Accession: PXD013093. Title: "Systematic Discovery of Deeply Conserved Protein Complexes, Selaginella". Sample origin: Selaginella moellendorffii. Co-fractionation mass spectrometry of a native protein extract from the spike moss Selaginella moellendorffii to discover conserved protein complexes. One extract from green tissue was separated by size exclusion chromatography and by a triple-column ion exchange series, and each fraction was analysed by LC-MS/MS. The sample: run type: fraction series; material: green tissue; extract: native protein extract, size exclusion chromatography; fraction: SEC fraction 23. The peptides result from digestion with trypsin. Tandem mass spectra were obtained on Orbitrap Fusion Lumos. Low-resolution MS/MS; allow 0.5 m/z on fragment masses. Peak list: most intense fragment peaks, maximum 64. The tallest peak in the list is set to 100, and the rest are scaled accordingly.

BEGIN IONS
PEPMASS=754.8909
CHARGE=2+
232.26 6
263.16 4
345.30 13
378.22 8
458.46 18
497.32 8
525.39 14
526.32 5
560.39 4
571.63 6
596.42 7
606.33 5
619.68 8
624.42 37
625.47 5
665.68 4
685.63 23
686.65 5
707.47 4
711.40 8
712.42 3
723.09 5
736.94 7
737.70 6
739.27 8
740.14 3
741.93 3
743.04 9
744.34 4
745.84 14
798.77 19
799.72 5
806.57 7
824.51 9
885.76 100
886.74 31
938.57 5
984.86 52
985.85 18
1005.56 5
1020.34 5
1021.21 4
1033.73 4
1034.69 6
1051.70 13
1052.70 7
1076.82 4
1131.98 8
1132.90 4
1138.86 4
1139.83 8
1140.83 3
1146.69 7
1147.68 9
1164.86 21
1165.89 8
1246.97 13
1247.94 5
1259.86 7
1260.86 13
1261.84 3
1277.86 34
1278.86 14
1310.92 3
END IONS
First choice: DM(+15.99)DFVSLNLLIGR (prob. 0.99)
Chemical formula: C66H109N17O21S | Calculated mass: 1507.7705 Da | Bonds covered: 10 of 12 | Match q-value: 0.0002 | Order taken from the database: D1-M2, G12-R13
Peak identities:
m/z 232.26: y2
m/z 263.16: b2
m/z 345.30: y3
m/z 378.22: b3
m/z 458.46: y4
m/z 497.32: a4
m/z 525.39: b4
m/z 526.32: b4 isotope
m/z 571.63: y5
m/z 596.42: a5
m/z 606.33: b5-18
m/z 624.42: b5
m/z 625.47: b5 isotope
m/z 685.63: y6
m/z 686.65: y6 isotope
m/z 711.40: b6
m/z 712.42: b6 isotope
m/z 745.84: parent-18^2+
m/z 798.77: y7
m/z 799.72: y7 isotope
m/z 806.57: b7-18
m/z 824.51: b7
m/z 885.76: y8
m/z 886.74: y8 isotope
m/z 938.57: b8
m/z 984.86: y9
m/z 985.85: y9 isotope
m/z 1033.73: b9-18
m/z 1034.69: b9-17
m/z 1051.70: b9
m/z 1052.70: b9 isotope
m/z 1131.98: y10
m/z 1132.90: y10 isotope
m/z 1146.69: b10-18
m/z 1147.68: b10-17
m/z 1164.86: b10
m/z 1165.89: b10 isotope
m/z 1246.97: y11
m/z 1247.94: y11 isotope
m/z 1259.86: b11-18
m/z 1260.86: b11-17
m/z 1261.84: b11-17 isotope
m/z 1277.86: b11
m/z 1278.86: b11 isotope